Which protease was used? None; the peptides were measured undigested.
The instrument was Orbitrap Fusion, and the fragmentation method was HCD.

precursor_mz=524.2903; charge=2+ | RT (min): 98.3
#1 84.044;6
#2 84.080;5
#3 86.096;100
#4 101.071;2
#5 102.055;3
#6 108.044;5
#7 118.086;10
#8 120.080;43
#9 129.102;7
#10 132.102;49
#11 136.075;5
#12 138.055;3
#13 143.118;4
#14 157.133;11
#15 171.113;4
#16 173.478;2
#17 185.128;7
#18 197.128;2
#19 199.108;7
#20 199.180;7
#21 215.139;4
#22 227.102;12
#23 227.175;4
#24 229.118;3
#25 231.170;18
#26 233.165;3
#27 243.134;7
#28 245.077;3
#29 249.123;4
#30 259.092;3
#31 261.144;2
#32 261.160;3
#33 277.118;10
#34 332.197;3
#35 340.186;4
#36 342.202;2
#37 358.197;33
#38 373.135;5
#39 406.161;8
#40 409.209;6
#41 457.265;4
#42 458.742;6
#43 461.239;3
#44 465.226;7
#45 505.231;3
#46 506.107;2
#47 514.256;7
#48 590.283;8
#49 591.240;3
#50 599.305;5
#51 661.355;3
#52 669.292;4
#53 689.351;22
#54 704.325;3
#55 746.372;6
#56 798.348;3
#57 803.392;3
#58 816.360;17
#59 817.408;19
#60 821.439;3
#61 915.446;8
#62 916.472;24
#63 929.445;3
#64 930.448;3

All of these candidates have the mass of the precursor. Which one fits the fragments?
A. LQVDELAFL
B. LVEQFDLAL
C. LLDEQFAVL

Choose C, LLDEQFAVL.

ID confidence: very high, 99%
Identified fragments: E-18 immonium at 84.044 | L/I immonium at 86.096 | Q immonium at 101.071 | E immonium at 102.055 | F immonium at 120.080 | y1 at 132.102 | internal-AV-28 at 143.118 | internal-AV at 171.113 | a2 at 199.180 | b2 at 227.175 | internal-LD at 229.118 | y2 at 231.170 | internal-DE at 245.077 | b3 at 342.202 | internal-DEQ at 373.135 | b5 at 599.305 | y6-17 at 689.351 | b6 at 746.372 | y7-18 at 803.392 | b7 at 817.408 | b8 at 916.472
Likely co-fragmented peptide: ALFEEVPEL, charge 2, m/z 523.77; its peaks: b2 at 185.128 | y2 at 261.144 | b3 at 332.197 | y3 at 358.197 | y4 at 457.265 | b4 at 461.239 | b5 at 590.283 | b8 at 915.446